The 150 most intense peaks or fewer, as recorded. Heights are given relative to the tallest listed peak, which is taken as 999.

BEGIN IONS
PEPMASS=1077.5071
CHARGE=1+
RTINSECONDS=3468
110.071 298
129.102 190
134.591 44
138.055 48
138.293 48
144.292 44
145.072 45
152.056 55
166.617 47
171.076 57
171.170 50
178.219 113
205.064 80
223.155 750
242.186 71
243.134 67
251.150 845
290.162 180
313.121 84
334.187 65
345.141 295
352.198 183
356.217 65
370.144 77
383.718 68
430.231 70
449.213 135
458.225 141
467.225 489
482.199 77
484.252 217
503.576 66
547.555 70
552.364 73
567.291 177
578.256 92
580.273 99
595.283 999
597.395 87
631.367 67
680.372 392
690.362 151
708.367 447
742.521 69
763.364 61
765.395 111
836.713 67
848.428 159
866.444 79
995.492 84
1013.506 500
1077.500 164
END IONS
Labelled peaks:
y2+	313.121
y3+	370.144
b2+	251.150
b3+	352.198
b4+	467.225
b5+	595.283
b6+	708.367
b7+	765.395
y7-CH4SO+	763.364
b4-H2O+	449.213
b5-NH3+	578.256
b6-H2O+	690.362
b8-CH4SO+	848.428
a2+	223.155
a5+	567.291
a6+	680.372
precursor-CH4SO+	1013.506
precursor+	1077.500
int(GM[Oxidation])	205.064
int(TDQ)	345.141
int(ITDQ)	458.225
Imm-H	110.071
Shortlist:
1. HITDQIGM[Oxidation]F, 0.99
Elemental formula: C47H72N12O15S; Stretches of unproven order: H1-I2, M8-F9

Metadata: In terms of species, the sample is from Homo sapiens. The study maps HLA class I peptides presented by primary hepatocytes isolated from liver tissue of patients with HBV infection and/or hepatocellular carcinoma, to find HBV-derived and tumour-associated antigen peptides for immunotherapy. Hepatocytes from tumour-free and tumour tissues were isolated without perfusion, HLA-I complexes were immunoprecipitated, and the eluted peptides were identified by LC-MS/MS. Sample conditions: extract: HLA-I bound peptides (immunoprecipitation). No digest: the peptides were measured without adding a protease. For these measurements the instrument was Orbitrap Fusion Lumos and fragmentation was done by HCD.